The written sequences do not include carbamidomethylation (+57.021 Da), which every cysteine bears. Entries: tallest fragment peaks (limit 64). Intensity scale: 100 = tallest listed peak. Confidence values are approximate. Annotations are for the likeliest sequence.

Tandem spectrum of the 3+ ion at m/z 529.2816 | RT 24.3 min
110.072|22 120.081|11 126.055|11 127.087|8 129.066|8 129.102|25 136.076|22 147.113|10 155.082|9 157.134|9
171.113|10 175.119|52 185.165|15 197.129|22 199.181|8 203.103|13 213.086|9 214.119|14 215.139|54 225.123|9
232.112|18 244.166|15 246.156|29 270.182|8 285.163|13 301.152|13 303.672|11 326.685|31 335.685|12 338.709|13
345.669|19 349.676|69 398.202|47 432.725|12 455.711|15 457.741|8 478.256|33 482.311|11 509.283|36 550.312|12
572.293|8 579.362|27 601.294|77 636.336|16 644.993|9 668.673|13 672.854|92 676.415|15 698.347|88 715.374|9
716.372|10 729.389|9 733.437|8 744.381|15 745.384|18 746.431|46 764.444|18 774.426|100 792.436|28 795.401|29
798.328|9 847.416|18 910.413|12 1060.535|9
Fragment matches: 175.119 is y1, 482.311 is y4, 579.362 is y5, 676.415 is y6, 338.709 is y6++, 733.437 is y7, 478.256 is b4, 345.669 is b6++, 910.413 is b8, 455.711 is b8++, 601.294 is b11++, 110.072 is imm H, 136.076 is imm Y
Sequence: SRPHPDYGPPPPLR 99%
Mods: none; Theoretical neutral mass: 1584.8161 Da; Bonds covered: 8 of 13; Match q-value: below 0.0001; Source protein: Ribonuclease J (rnj, Q0RDU7)
Probably mixed in: ELGARPPAPPPEEAR, 3+, precursor 529.61. Ions: 246.156 is y2, 698.347 is y6, 792.436 is b8, 795.401 is y7, 1060.535 is y10

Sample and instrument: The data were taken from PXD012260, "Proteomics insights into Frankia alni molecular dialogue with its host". The sample was prepared from Frankia alni ACN14a. The sample: strain: ACN14a. The proteins were cleaved with trypsin. Acquired on Q Exactive.